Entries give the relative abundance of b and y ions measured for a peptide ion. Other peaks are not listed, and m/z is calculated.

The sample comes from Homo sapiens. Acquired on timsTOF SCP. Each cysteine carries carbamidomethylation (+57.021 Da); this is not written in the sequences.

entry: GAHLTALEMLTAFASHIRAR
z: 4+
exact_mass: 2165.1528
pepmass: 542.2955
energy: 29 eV
#mz,RA [%],label
370.220,100.0,y6++
379.209,41.7,b4
402.257,52.4,y3
514.791,100.0,y9++
551.294,66.7,b6
565.315,96.4,y10++
664.378,64.3,b7
793.420,40.5,b8
924.461,10.7,b9
$$$$

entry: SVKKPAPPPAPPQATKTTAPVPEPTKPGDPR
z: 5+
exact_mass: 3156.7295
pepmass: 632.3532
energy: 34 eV
#mz,RA [%],label
272.172,47.9,y2
354.724,100.0,b7++
403.250,49.6,b8++
434.238,16.8,y8++
443.298,91.6,b4
444.220,34.4,y4
540.350,62.2,b5
541.273,47.1,y5
547.285,74.8,y10++
596.820,57.1,y11++
611.388,86.6,b6
645.346,8.4,y12++
708.440,46.2,b7
731.388,27.7,y14++
867.468,26.0,y8
896.484,9.2,y17++
973.583,37.0,b10
$$$$

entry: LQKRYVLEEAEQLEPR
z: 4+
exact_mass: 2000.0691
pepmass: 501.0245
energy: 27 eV
#mz,RA [%],label
242.150,47.0,b2
272.172,100.0,y2
394.742,27.3,b6++
401.214,37.9,y3
514.298,41.7,y4
515.806,95.5,b8++
580.327,66.7,b9++
607.307,19.7,y10++
615.846,78.0,b10++
642.357,38.6,y5
680.367,50.0,b11++
744.396,49.2,b12++
771.400,34.1,y6
788.478,55.3,b6
1030.604,24.2,b8
1159.647,15.1,b9
$$$$

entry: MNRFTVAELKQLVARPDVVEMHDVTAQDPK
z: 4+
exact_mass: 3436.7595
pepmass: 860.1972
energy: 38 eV
#mz,RA [%],label
244.166,100.0,y2
359.193,32.1,y3
402.192,21.2,b3
475.232,45.1,b8++
487.251,4.7,y4
505.749,29.0,y9++
558.288,29.0,y5
571.269,41.5,y10++
595.821,29.5,b10++
650.308,21.2,b5
659.336,29.0,y6
659.850,52.8,b11++
716.392,45.1,b12++
749.376,39.9,b6
758.404,4.7,y7
820.413,33.2,b7
873.431,25.4,y8
949.456,30.6,b8
985.536,44.0,b17++
1060.544,29.5,y19++
1062.540,29.0,b9
1084.604,10.4,b19++
1149.125,31.6,b20++
1309.684,17.1,y23++
$$$$

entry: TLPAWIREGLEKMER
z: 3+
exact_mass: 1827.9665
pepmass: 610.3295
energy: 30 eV
#mz,RA [%],label
304.162,35.1,y2
431.726,100.0,y7++
435.202,36.6,y3
563.297,15.7,y4
569.324,51.5,b10++
574.298,37.3,y9++
630.840,29.1,y10++
692.340,38.1,y5
723.880,91.8,y11++
759.398,45.5,y12++
807.925,97.0,y13++
$$$$

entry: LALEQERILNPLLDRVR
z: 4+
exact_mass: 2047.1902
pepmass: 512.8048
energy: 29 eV
#mz,RA [%],label
274.187,31.6,y2
298.213,47.9,b3
420.732,100.0,b7++
430.288,61.2,y3
548.335,77.5,y9++
604.877,75.5,y10++
658.399,65.3,y5
747.449,60.2,y12++
752.448,45.9,b13++
771.484,9.2,y6
868.536,27.5,y7
$$$$